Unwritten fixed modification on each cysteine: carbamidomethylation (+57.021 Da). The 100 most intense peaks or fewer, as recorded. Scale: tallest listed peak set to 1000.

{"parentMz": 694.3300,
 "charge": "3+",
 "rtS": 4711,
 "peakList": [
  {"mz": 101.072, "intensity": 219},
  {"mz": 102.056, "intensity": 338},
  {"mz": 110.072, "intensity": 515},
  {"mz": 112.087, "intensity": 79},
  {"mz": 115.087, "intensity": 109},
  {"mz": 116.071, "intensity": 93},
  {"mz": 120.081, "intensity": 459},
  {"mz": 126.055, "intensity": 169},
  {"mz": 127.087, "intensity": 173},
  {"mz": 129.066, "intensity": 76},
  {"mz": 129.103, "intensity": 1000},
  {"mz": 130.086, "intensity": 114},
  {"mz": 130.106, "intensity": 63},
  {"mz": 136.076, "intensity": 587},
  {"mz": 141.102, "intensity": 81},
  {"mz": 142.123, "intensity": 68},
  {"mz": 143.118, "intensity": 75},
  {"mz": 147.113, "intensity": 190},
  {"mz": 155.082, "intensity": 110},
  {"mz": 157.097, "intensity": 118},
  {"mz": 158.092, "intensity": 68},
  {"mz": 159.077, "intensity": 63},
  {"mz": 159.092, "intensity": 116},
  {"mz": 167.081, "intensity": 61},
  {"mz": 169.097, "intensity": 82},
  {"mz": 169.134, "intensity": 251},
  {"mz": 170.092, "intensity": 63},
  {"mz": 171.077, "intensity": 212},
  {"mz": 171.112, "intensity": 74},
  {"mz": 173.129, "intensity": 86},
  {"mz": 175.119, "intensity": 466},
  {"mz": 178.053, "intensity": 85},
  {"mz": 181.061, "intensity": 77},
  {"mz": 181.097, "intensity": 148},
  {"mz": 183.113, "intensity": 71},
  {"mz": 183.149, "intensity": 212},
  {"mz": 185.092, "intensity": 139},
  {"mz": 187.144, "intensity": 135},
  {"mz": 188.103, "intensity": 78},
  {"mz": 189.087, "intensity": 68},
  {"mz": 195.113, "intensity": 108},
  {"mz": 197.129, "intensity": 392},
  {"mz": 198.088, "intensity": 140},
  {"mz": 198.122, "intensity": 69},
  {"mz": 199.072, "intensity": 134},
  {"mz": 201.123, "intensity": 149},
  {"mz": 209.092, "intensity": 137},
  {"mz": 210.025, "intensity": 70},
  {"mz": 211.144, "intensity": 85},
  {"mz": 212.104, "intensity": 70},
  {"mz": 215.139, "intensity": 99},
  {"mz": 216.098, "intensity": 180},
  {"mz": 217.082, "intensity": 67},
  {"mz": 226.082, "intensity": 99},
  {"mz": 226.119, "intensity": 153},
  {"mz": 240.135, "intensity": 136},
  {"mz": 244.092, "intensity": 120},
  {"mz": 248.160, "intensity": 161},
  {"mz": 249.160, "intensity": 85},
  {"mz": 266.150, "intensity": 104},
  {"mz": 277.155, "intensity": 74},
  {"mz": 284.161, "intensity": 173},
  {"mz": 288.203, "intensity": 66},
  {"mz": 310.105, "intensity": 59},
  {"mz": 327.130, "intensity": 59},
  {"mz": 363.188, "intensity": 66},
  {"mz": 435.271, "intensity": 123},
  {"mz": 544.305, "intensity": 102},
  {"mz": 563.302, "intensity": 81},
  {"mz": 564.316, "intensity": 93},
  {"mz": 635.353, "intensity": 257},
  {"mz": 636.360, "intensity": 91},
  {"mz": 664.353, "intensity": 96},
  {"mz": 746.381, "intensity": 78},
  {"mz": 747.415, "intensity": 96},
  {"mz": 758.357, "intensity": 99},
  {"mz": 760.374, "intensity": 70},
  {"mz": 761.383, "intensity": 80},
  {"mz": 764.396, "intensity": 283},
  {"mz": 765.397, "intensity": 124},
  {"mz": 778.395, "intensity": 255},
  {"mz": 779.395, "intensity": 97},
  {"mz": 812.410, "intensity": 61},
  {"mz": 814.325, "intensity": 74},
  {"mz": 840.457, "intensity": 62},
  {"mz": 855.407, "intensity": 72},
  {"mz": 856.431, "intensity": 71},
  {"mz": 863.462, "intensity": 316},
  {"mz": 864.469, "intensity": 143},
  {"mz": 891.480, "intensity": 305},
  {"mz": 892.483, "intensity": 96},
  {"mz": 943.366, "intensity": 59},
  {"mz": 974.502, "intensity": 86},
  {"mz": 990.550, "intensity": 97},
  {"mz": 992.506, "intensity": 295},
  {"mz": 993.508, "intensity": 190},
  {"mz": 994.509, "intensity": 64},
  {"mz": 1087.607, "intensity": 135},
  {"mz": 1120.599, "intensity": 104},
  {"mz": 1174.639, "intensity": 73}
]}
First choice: QSENTSANEKEVEAEFLR, probability 99%
Modified residues: none | Elemental formula: C86H137N25O35 | Calculated monoisotopic mass: 2079.9709 Da | Error: -1.3 ppm | Intensity explained: 32% | Taxon: Homo sapiens | Neutral mass: 2079.968 Da
Explained peaks:
| m/z | ion |
|---|---|
| 175.119 | y1 |
| 288.203 | y2 |
| 435.271 | y3 |
| 564.316 | y4 |
| 635.353 | y5 |
| 764.396 | y6 |
| 863.462 | y7 |
| 992.506 | y8 |
| 1120.599 | y9 |
| 761.383 | y13^2 |
| 216.098 | b2 |
| 158.092 | y1-17 |
| 746.381 | y6-18 |
| 974.502 | y8-18 |
| 198.088 | b2-18 |
| 199.072 | b2-17 |
| 327.130 | b3-18 |
| 814.325 | b8-18 |
| 101.072 | a1 |
| 188.103 | a2 |
| 102.056 | immonium E |
| 112.087 | immonium R-17 |
| 120.081 | immonium F |
| 636.360 | y5 M+1 |
| 765.397 | y6 M+1 |
| 864.469 | y7 M+1 |
| 993.508 | y8 M+1 |
| 994.509 | y8 M+2 |

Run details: The origin of the sample is Homo sapiens. For digestion, trypsin was used. Acquired with HCD fragmentation.